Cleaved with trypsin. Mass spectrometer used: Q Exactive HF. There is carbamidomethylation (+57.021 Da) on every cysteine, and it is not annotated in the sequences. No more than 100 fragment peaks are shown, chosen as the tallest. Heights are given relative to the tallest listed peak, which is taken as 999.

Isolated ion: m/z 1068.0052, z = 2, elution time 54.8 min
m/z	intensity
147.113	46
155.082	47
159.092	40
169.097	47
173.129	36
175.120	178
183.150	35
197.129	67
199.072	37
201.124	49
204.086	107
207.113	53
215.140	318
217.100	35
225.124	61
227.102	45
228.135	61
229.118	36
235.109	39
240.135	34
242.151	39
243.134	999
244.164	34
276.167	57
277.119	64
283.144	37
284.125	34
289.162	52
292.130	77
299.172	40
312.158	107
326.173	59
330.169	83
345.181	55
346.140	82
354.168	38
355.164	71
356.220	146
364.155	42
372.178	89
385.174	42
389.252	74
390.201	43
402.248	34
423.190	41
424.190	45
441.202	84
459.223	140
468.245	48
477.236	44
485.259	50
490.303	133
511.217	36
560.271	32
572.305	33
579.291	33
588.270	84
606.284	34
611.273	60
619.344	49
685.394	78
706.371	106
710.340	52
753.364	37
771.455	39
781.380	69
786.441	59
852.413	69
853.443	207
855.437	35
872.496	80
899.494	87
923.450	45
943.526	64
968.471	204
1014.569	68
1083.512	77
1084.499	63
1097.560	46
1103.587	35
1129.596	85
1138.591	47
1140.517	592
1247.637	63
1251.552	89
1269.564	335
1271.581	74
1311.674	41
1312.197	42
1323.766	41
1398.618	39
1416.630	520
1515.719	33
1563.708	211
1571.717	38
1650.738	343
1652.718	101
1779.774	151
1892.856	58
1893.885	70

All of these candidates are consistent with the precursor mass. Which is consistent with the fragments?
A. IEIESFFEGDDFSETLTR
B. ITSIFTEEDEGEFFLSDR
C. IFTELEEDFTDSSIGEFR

A: IEIESFFEGDDFSETLTR.

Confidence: 99%
Peak identities: 175.120 -> y1, 207.113 -> SF-28 internal, 215.140 -> a2, 217.100 -> SF-18 internal, 225.124 -> b2-18, 235.109 -> SF internal, 243.134 -> b2, 276.167 -> y2, 277.119 -> FE internal, 312.158 -> IES-18 internal, 330.169 -> IES internal, 354.168 -> EIE-18 internal, 356.220 -> b3, 372.178 -> EIE internal, 389.252 -> y3, 424.190 -> FFE internal, 477.236 -> IESF internal, 485.259 -> b4, 490.303 -> y4, 511.217 -> ESFF internal, 619.344 -> y5, 706.371 -> y6, 853.443 -> y7, 968.471 -> y8, 1140.517 -> y10, 1251.552 -> y11-18, 1269.564 -> y11, 1398.618 -> y12-18, 1416.630 -> y12, 1563.708 -> y13, 1650.738 -> y14, 1779.774 -> y15, 1892.856 -> y16